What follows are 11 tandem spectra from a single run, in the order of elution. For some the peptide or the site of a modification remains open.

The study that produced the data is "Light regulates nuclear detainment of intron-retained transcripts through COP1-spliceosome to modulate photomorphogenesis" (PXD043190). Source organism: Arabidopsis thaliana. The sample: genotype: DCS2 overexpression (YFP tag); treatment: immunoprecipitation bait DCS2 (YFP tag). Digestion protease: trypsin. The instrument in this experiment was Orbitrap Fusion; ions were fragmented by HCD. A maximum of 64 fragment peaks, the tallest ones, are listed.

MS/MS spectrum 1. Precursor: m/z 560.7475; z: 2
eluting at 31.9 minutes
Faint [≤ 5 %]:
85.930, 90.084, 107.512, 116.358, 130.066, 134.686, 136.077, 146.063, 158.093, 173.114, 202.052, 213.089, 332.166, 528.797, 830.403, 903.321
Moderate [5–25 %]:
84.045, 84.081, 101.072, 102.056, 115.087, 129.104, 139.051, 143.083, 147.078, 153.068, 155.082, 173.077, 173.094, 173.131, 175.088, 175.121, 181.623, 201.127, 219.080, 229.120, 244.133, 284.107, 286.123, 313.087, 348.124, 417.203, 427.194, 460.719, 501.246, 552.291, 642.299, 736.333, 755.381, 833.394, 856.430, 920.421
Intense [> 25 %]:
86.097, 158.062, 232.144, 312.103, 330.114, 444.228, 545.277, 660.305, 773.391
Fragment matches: no assignments
Sequences that fit: unknown

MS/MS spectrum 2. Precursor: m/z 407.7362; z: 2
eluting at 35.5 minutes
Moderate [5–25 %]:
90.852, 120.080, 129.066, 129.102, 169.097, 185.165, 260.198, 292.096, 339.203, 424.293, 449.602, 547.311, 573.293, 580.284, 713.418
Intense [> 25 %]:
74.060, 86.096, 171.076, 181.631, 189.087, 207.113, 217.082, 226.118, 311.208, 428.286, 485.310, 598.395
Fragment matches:
260.198	y2 +LK
428.286	y4 +PA
485.310	y5 +G
598.395	y6 +L
713.418	y7 +D
217.082	b2 +TD
129.102	y1-H2O
74.060	a1
189.087	a2
169.097	internal-PA
226.118	internal-GPA
339.203	internal-LGPA
86.096	imm(L/I)
Sequences that fit:
* TDLGPALK | fairly confident

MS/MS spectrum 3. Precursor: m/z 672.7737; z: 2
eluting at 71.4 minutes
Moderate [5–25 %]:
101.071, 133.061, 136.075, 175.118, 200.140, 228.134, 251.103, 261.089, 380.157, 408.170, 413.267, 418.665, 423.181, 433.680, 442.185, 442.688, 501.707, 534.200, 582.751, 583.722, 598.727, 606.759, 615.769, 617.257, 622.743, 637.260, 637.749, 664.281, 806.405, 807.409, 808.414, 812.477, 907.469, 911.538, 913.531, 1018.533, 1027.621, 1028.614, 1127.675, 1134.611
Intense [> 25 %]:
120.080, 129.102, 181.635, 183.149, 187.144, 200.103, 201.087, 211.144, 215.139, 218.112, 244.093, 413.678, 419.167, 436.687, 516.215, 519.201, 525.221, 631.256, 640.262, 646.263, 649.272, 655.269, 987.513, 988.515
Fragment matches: no assignments
Sequences that fit: no reliable match

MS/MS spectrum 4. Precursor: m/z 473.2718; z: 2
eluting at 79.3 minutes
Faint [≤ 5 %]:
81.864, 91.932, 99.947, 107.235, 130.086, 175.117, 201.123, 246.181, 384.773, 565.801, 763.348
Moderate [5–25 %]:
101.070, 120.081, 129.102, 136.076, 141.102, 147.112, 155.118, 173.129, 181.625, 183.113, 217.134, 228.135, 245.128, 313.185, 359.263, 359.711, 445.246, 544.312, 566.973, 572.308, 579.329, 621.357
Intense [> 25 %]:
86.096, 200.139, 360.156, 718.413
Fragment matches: no assignments
Sequences that fit: none found

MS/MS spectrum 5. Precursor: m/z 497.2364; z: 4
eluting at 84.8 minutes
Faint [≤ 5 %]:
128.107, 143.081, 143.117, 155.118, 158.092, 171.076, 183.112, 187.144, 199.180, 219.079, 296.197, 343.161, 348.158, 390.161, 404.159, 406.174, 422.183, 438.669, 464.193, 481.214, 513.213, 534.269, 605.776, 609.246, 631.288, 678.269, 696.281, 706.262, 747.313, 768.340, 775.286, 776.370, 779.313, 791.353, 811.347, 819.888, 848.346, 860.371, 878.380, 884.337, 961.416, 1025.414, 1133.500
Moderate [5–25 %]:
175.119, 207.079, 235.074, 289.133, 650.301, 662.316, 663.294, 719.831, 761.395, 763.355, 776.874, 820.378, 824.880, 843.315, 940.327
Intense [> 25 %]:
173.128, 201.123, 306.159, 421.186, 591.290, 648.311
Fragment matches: no assignments
Sequences that fit: unknown

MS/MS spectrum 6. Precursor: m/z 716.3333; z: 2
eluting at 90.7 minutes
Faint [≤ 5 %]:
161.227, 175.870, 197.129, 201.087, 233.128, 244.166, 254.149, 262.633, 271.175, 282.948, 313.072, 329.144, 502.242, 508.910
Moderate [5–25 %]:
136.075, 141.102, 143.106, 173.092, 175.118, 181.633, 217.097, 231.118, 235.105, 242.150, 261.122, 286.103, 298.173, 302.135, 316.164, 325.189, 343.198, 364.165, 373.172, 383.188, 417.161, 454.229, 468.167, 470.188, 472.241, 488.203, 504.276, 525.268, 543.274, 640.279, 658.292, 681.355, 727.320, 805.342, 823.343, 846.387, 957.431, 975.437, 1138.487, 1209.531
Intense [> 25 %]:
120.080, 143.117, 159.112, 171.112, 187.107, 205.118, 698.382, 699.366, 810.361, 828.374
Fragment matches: no assignments
Sequences that fit: not identified

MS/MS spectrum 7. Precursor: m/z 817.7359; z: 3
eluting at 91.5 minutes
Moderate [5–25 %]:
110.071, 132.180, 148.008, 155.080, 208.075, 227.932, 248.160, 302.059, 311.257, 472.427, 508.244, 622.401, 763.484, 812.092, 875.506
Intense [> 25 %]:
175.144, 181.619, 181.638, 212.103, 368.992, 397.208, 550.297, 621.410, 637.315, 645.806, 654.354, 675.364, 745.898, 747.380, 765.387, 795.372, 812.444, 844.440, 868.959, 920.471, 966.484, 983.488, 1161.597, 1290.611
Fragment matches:
248.160	y2 +TK
508.244	y4 +EM
795.372	y6 +TW
1290.611	y11
645.806	y11++
550.297	b5
765.387	b7 +SQ
1161.597	b11
747.380	b7-H2O
844.440	b8-H2O
397.208	internal-PGLE
110.071	imm(H)
Sequences that fit:
* HGLEISQPGLEPNNGLTWEMTK | fairly confident

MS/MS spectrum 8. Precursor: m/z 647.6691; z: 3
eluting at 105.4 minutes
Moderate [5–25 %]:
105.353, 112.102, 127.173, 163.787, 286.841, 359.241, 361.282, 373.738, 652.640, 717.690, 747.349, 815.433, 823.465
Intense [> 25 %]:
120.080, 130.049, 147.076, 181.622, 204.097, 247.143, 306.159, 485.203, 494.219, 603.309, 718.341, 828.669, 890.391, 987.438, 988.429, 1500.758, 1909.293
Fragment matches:
359.241	y3 +IAR
603.309	y5 +ED
718.341	y6 +D
890.391	y8 +GD
987.438	y9 +P
494.219	y9++
247.143	b2 +VF
823.465	b8-H2O
120.080	imm(F)
Sequences that fit:
* VFLSPLPSLPGDDEDIAR | fairly confident

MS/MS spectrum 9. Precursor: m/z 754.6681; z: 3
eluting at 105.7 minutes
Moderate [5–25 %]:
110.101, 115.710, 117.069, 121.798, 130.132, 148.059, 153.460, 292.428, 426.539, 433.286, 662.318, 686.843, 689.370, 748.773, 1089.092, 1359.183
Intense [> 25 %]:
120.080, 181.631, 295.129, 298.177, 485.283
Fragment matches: no assignments
Sequences that fit: not identified

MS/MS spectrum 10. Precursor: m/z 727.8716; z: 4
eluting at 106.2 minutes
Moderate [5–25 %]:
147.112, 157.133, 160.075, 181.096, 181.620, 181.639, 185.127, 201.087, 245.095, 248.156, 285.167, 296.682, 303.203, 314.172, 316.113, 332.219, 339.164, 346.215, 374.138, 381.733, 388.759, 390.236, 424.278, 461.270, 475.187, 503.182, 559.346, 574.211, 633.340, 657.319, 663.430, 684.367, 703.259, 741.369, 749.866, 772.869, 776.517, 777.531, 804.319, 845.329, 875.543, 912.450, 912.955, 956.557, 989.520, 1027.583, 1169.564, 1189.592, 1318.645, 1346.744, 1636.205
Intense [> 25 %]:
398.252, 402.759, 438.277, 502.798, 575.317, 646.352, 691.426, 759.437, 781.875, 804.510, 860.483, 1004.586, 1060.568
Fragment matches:
147.112	y1 +K
303.203	y3 +GV
390.236	y4 +S
461.270	y5 +A
575.317	y6 +N
646.352	y7 +A
759.437	y8 +I
860.483	y9 +T
989.520	y10 +E
1060.568	y11 +A
1189.592	y12 +E
1318.645	y13 +E
781.875	y15++ +PM(ox)
285.167	b2 +QR
398.252	b3 +I
248.156	b4++ +P
296.682	b5++ +P
691.426	b6 +V
346.215	b6++
804.510	b7 +L
402.759	b7++
875.543	b8 +A
438.277	b8++
1004.586	b9 +E
502.798	b9++
559.346	b10++ +L
1346.744	b12 +ND
772.869	y15-H2O++
663.430	a6
776.517	a7
157.133	internal-LA-CO
185.127	internal-LA
201.087	internal-AE
245.095	internal-PM(ox)
314.172	internal-LAE
374.138	internal-PM(ox)E
503.182	internal-PM(ox)EE
703.259	internal-PM(ox)EEAE
Sequences that fit:
* QRIPPVLAELNDPM(ox)EEAETIANASGVK | fairly confident

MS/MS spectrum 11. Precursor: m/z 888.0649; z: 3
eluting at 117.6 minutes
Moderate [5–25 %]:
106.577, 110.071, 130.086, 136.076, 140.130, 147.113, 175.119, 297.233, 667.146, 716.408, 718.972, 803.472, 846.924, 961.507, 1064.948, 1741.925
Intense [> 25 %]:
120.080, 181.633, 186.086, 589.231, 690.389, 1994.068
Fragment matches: no assignments
Sequences that fit: unknown